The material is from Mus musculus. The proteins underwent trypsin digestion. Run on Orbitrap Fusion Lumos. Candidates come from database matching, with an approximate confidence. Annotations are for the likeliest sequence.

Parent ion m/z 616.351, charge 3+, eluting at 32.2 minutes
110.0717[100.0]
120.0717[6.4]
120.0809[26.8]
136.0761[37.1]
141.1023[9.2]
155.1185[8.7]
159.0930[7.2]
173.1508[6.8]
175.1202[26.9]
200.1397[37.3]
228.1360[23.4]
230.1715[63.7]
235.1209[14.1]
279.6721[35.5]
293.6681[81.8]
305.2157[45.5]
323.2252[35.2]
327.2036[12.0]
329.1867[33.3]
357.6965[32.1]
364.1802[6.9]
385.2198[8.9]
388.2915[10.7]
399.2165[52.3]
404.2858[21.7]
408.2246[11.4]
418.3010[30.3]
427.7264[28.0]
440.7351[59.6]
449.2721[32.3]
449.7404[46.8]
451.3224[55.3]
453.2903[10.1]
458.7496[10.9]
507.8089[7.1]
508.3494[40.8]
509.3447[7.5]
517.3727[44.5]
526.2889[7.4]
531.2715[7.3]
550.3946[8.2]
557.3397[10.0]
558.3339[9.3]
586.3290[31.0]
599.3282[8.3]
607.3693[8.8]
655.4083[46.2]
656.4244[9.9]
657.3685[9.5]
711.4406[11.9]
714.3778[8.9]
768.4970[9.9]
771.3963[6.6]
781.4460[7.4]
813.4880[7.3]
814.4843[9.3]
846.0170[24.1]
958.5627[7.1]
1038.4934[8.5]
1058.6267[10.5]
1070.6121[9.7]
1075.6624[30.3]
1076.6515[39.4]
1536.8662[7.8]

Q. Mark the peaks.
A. 451.3224 y1 +K(+304.21), 508.3494 y2 +G, 655.4083 y3 +F, 768.4970 y4 +I, 449.2721 b2 +(+304.21)-SG, 586.3290 b3 +H, 293.6681 b3^2+, 657.3685 b4 +A, 329.1867 b4^2+, 714.3778 b5 +G, 357.6965 b5^2+, 408.2246 b6^2+ +T, 458.7496 b7^2+ +T, 507.8089 y6-H2O^2+, 399.2165 b6-H2O^2+, 449.7404 b7-H2O^2+, 531.2715 b8-H2O^2+, 558.3339 a3, 110.0717 immonium H, 120.0809 immonium F, 136.0761 immonium Y, 305.2157 tag ion

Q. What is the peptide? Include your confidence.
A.
1. (+304.21)-SGHAGTTYIFGK(+304.21), probability 0.99

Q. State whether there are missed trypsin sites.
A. No.